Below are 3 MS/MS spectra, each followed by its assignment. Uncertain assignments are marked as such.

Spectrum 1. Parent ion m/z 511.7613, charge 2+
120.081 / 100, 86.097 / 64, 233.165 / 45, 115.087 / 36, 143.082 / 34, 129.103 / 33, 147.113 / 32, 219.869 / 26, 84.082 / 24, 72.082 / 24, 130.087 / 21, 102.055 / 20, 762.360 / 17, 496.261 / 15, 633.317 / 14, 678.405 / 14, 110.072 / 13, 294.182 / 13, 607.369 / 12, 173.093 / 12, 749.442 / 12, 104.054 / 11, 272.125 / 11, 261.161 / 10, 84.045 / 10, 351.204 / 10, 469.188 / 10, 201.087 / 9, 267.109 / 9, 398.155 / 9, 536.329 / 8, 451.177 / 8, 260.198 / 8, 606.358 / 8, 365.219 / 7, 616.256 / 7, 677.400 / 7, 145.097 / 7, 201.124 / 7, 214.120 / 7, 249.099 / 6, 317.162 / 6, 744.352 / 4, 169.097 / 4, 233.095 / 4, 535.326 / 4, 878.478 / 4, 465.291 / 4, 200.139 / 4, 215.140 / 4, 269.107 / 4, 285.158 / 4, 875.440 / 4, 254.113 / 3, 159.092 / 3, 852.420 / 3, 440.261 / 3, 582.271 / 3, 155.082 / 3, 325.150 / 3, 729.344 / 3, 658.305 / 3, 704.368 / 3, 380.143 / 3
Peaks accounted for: 84.045 = immonium E-H2O, 84.082 = immonium K-NH3, 86.097 = immonium L/I, 102.055 = immonium E, 104.054 = immonium M, 110.072 = immonium H, 120.081 = immonium F, 129.103 = y1-H2O, 130.087 = y1-NH3, 147.113 = y1, 233.165 = a2, 249.099 = int(EH-H2O), 261.161 = b2, 267.109 = int(EH), 269.107 = int(HM), 294.182 = y2, 317.162 = y5^2, 365.219 = y3, 469.188 = int(EHMA), 496.261 = y4, 633.317 = y5, 658.305 = b5, 729.344 = b6, 744.352 = y6-H2O, 762.360 = y6, 875.440 = y7
Possible peptides:
* FLEHMAFK	99%
Molecular formula: C49H71N11O11S
Mass error: +2.5 ppm
Explained intensity: 60%
Taxon: Drosophila melanogaster
Neutral mass: 1021.508 Da
Order taken from the database: none

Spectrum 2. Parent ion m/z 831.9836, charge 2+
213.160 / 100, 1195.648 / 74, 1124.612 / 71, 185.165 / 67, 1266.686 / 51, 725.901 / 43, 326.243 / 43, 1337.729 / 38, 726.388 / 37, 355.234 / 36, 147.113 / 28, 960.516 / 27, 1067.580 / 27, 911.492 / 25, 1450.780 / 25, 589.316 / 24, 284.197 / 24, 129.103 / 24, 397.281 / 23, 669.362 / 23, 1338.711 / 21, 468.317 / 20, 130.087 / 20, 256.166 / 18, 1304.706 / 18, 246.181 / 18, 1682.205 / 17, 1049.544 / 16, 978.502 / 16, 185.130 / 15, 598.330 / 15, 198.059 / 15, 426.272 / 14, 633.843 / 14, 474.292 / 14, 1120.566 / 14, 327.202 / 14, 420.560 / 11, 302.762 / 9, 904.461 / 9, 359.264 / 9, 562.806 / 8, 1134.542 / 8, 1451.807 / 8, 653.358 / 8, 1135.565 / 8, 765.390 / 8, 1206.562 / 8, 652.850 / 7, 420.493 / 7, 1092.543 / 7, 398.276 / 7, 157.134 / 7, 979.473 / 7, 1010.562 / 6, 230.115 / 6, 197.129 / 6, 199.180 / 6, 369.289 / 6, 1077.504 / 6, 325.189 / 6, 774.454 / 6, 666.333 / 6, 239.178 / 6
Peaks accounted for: 129.103 = y1-H2O, 130.087 = y1-NH3, 147.113 = y1, 157.134 = int(LA-CO), 185.130 = int(LA), 185.165 = a2, 213.160 = b2, 246.181 = y2, 256.166 = int(LAA), 284.197 = int(VLA), 326.243 = b3, 327.202 = int(LAAA), 355.234 = int(VLAA), 359.264 = y3, 369.289 = a4, 397.281 = b4, 468.317 = b5, 474.292 = y4, 562.806 = y10^2, 589.316 = y5, 598.330 = y11^2, 633.843 = y12^2, 652.850 = b13^2, 669.362 = y13^2, 725.901 = y14^2, 726.388 = y6, 911.492 = y7, 1010.562 = y8, 1067.580 = y9, 1124.612 = y10, 1195.648 = y11, 1266.686 = y12, 1304.706 = b13, 1337.729 = y13, 1450.780 = y14
Possible peptides:
* IVLAAAGGVK(cam)HDDLVK	80%
* IVLAAAGGVKH(cam)DDLVK	10%
Taxon: Drosophila melanogaster
Neutral mass: 1661.953 Da

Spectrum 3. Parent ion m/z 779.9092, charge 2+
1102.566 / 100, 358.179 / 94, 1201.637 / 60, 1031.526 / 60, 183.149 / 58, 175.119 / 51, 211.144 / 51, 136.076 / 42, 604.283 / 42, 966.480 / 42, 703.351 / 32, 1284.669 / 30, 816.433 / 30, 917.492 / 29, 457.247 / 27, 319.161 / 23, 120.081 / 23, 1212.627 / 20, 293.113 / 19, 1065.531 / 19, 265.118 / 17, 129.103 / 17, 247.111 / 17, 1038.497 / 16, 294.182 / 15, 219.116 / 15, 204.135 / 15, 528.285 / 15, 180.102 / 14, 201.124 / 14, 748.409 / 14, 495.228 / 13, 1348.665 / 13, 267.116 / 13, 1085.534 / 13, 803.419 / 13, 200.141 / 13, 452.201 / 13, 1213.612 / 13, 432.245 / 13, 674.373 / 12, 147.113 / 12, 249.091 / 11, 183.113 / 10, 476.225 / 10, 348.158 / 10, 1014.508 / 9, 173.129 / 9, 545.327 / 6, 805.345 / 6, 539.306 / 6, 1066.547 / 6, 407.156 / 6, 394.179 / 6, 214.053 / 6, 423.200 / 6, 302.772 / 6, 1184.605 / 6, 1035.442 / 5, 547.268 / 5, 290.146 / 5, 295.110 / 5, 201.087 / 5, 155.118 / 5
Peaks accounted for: 175.119 = y1, 183.149 = a2, 211.144 = b2, 219.116 = int(M(ox)V-CO), 247.111 = int(M(ox)V), 290.146 = y2, 294.182 = b3-CH4SO, 358.179 = b3, 457.247 = b4, 476.225 = y3, 528.285 = b5, 604.283 = y5, 703.351 = y6, 816.433 = y7, 917.492 = y8, 1014.508 = y9-NH3, 1031.526 = y9, 1085.534 = y10-NH3, 1102.566 = y10, 1184.605 = y11-NH3, 1201.637 = y11, 1284.669 = y12-CH4SO, 1348.665 = y12
Possible peptides:
* PLM(ox)VANTLVGAWDR	99%
Molecular formula: C69H111N19O20S
Mass error: +4.2 ppm
Explained intensity: 60%
Taxon: Drosophila melanogaster
Neutral mass: 1557.804 Da
Order taken from the database: P1-L2, G10-A11

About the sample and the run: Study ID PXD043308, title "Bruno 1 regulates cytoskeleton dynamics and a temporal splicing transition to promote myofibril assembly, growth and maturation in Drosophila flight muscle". The specimen is from Drosophila melanogaster. Dissected flight muscle (30 flies per sample) processed with iST kit (trypsin); peptides separated on 25 cm C18 nanoLC column, 100 min gradient; Q Exactive HF, data-dependent top-10 acquisition, label-free. The protease here was trypsin. Spectra from Q Exactive HF, fragmentation method HCD.